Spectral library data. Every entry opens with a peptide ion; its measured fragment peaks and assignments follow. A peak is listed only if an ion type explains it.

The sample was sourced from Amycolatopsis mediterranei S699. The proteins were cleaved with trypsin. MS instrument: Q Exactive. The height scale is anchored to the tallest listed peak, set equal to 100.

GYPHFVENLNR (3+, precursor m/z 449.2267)
m/z 102.055 intensidad 3 imm(E)
m/z 110.072 intensidad 23 imm(H)
m/z 120.081 intensidad 15 imm(F)
m/z 136.075 intensidad 99 imm(Y)
m/z 175.119 intensidad 11 y1
m/z 193.097 intensidad 100 a2
m/z 207.125 intensidad 11 PH-CO internal
m/z 221.092 intensidad 7 b2
m/z 235.118 intensidad 64 PH internal
m/z 247.144 intensidad 2 FV internal
m/z 257.138 intensidad 3 HF-CO internal
m/z 272.135 intensidad 5 y2-NH3
m/z 285.135 intensidad 9 HF internal
m/z 289.162 intensidad 9 y2
m/z 382.187 intensidad 7 PHF internal
m/z 402.246 intensidad 7 y3
m/z 481.253 intensidad 2 PHFV internal
m/z 499.260 intensidad 2 y4-NH3
m/z 506.255 intensidad 3 y8-NH3++
m/z 514.767 intensidad 22 y8++
m/z 516.290 intensidad 18 y4
m/z 554.286 intensidad 2 y9-H2O++
m/z 554.776 intensidad 3 y9-NH3++
m/z 563.290 intensidad 9 y9++
m/z 610.296 intensidad 3 PHFVE internal
m/z 628.308 intensidad 2 y5-NH3
m/z 645.330 intensidad 14 y5
m/z 724.342 intensidad 2 PHFVEN internal
m/z 744.399 intensidad 24 y6
m/z 873.458 intensidad 3 y7-H2O
m/z 874.434 intensidad 7 y7-NH3
m/z 891.469 intensidad 52 y7
m/z 1028.528 intensidad 2 y8
Confidence: confident

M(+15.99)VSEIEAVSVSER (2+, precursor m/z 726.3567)
m/z 175.119 intensidad 17 y1
m/z 183.112 intensidad 5 b2-CH4SO
m/z 219.116 intensidad 100 a2
m/z 247.110 intensidad 43 b2
m/z 334.143 intensidad 13 b3
m/z 391.193 intensidad 7 y3
m/z 445.174 intensidad 6 b4-H2O
m/z 463.184 intensidad 13 b4
m/z 576.270 intensidad 4 b5
m/z 577.295 intensidad 28 y5
m/z 676.358 intensidad 22 y6
m/z 747.399 intensidad 29 y7
m/z 876.441 intensidad 65 y8
m/z 989.524 intensidad 40 y9
m/z 1118.571 intensidad 26 y10
m/z 1187.583 intensidad 6 y11-H2O
m/z 1205.599 intensidad 77 y11
m/z 1304.669 intensidad 4 y12
Confidence: confident

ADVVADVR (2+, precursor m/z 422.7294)
m/z 72.081 intensidad 100 imm(V)
m/z 88.040 intensidad 2 imm(D)
m/z 158.092 intensidad 3 y1-NH3
m/z 159.077 intensidad 6 a2
m/z 175.119 intensidad 16 y1
m/z 187.071 intensidad 9 b2
m/z 257.161 intensidad 3 y2-NH3
m/z 258.144 intensidad 6 a3
m/z 274.187 intensidad 45 y2
m/z 286.139 intensidad 10 b3
m/z 314.173 intensidad 3 DVV internal
m/z 385.209 intensidad 4 b4
m/z 389.214 intensidad 3 y3
m/z 460.250 intensidad 18 y4
m/z 559.319 intensidad 24 y5
m/z 658.386 intensidad 7 y6
Confidence: confident

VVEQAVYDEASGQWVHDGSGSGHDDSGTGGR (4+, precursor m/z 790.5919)
m/z 229.117 intensidad 11 VE internal
m/z 240.097 intensidad 62 EQ-H2O internal
m/z 258.109 intensidad 35 EQ internal
m/z 279.097 intensidad 27 YD internal
m/z 299.172 intensidad 25 QAV internal
m/z 311.134 intensidad 62 EQA-H2O internal
m/z 328.188 intensidad 15 b3
m/z 329.146 intensidad 47 EQA internal
m/z 357.175 intensidad 10 VEQ internal
m/z 390.203 intensidad 12 y4
m/z 408.140 intensidad 26 YDE internal
m/z 428.215 intensidad 31 VEQA internal
m/z 456.252 intensidad 13 b4
m/z 479.178 intensidad 11 YDEA internal
m/z 527.279 intensidad 63 b5
m/z 534.262 intensidad 47 y6
m/z 623.756 intensidad 42 y14++
m/z 649.289 intensidad 38 y7
m/z 681.266 intensidad 38 y15++
m/z 685.950 intensidad 28 y21+++
m/z 709.633 intensidad 11 y22+++
m/z 749.799 intensidad 73 y16++
m/z 752.647 intensidad 10 y23+++
m/z 764.318 intensidad 44 y8
m/z 799.331 intensidad 26 y17++
m/z 845.348 intensidad 100 y25+++
m/z 878.365 intensidad 11 y26+++
m/z 878.693 intensidad 32 y26+++ M+1
m/z 892.369 intensidad 57 y18++
m/z 957.446 intensidad 36 b17++
m/z 984.911 intensidad 47 y20++
m/z 1028.430 intensidad 75 y21++
m/z 1063.954 intensidad 57 y22++
m/z 1119.443 intensidad 11 y23-H2O++
m/z 1128.476 intensidad 45 y23++
m/z 1185.979 intensidad 85 y24++
m/z 1246.489 intensidad 41 y14
m/z 1258.497 intensidad 10 y25-H2O++
m/z 1267.516 intensidad 76 y25++
m/z 1361.517 intensidad 26 y15
m/z 1498.574 intensidad 31 y16
Confidence: fairly confident

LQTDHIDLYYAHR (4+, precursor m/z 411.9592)
m/z 136.076 intensidad 100 imm(Y)
m/z 156.592 intensidad 4 y2++
m/z 175.119 intensidad 19 y1
m/z 192.111 intensidad 3 y3++
m/z 201.123 intensidad 12 ID-CO internal
m/z 225.123 intensidad 3 b2-NH3
m/z 229.118 intensidad 3 ID internal
m/z 242.150 intensidad 4 b2
m/z 253.094 intensidad 2 DH internal
m/z 273.642 intensidad 6 y4++
m/z 295.150 intensidad 3 y2-NH3
m/z 312.177 intensidad 13 y2
m/z 354.139 intensidad 3 TDH internal
m/z 355.178 intensidad 2 y5++
m/z 383.214 intensidad 37 y3
m/z 529.251 intensidad 2 y4-NH3
m/z 546.277 intensidad 45 y4
m/z 578.257 intensidad 3 b5-NH3
m/z 595.283 intensidad 2 b5
m/z 709.342 intensidad 12 y5
m/z 805.383 intensidad 2 b7-H2O
m/z 806.370 intensidad 10 b7-NH3
m/z 822.429 intensidad 3 y6
m/z 823.401 intensidad 5 b7
m/z 937.455 intensidad 6 y7
Confidence: confident

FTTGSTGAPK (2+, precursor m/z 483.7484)
m/z 70.066 intensidad 32 imm(P)
m/z 74.061 intensidad 15 imm(T)
m/z 84.081 intensidad 13 imm(K-NH3)
m/z 120.081 intensidad 100 imm(F)
m/z 129.102 intensidad 19 y1-H2O
m/z 147.113 intensidad 4 y1
m/z 221.128 intensidad 59 a2
m/z 226.155 intensidad 8 y2-H2O
m/z 231.113 intensidad 15 b2-H2O
m/z 244.165 intensidad 48 y2
m/z 249.124 intensidad 21 b2
m/z 350.684 intensidad 10 y8-H2O++
m/z 372.224 intensidad 4 y4
m/z 473.270 intensidad 5 y5
m/z 560.302 intensidad 5 y6
m/z 617.322 intensidad 34 y7
m/z 718.373 intensidad 76 y8
m/z 819.424 intensidad 17 y9
Confidence: confident